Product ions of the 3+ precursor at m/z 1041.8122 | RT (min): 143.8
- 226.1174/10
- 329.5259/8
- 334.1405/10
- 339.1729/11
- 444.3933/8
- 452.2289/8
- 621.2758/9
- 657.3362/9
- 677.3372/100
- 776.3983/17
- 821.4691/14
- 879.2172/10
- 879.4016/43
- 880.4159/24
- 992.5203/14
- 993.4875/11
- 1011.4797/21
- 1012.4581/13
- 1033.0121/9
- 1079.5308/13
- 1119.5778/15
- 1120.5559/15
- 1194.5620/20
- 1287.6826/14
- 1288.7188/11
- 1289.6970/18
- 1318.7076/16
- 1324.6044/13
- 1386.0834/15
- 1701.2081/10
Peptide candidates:
1. FGSSEIYNIVEAFDEVEDSLCVPQYNR (probable)
Modified residues: none; Chemical formula: C138H203N33O48S; Monoisotopic mass: 3122.4179 Da; Precursor error: -1.0 ppm; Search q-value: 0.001; Measured neutral mass: 3122.415 Da; Stretches of unproven order: F1-I6, Y7-I9, V10-E17, S19-L20, P23-Q24, Y25-R27
Fragment matches: {"y3": 452.2289, "y5": 677.3372, "y5++": 339.1729, "y6": 776.3983, "y7": 879.4016, "y9": 1079.5308, "y10": 1194.5620, "b6": 621.2758, "b9": 1011.4797, "PQ internal": 226.1174, "AFD internal": 334.1405}

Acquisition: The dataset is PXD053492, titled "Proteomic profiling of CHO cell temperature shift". Organism of origin: Cricetulus griseus. Recorded for this sample: strain: CHO-K1 (monoclonal antibody producing); material: cells; medium: SFM-II; treatment: temperature shift to 31 °C. Protein digestion was performed with trypsin. Instrument = Orbitrap Eclipse; fragmentation = HCD.